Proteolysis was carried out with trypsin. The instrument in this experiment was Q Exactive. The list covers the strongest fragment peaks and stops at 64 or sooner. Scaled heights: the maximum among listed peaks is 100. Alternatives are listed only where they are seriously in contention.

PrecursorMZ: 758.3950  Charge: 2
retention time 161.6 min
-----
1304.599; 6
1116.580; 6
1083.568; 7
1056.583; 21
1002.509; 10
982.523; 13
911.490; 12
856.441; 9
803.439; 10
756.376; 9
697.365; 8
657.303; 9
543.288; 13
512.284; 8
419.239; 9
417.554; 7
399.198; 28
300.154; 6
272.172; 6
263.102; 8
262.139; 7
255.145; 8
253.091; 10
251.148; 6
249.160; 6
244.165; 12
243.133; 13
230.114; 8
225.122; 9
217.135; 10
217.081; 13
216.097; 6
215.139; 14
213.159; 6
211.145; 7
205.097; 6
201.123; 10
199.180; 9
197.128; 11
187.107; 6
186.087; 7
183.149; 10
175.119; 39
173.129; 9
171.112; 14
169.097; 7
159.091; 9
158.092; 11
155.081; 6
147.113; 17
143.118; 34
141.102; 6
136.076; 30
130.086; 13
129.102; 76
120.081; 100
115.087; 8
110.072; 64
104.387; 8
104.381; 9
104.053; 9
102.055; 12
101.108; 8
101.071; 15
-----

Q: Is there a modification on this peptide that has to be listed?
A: No.

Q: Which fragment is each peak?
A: 101.108: K immonium, 110.072: H immonium, 120.081: F immonium, 129.102: y1-H2O, 130.086: y1-NH3, 143.118: a2, 147.113: y1, 171.112: b2, 262.139: y2, 399.198: y3, 512.284: y4, 697.365: y6, 911.490: y8, 982.523: y9, 1083.568: y10

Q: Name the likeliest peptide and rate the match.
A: GLFDTATLNAIHDK (99%)

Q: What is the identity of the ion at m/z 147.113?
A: The annotation at m/z 147.113 is y1, which stands for the last residue (K), charge 1+.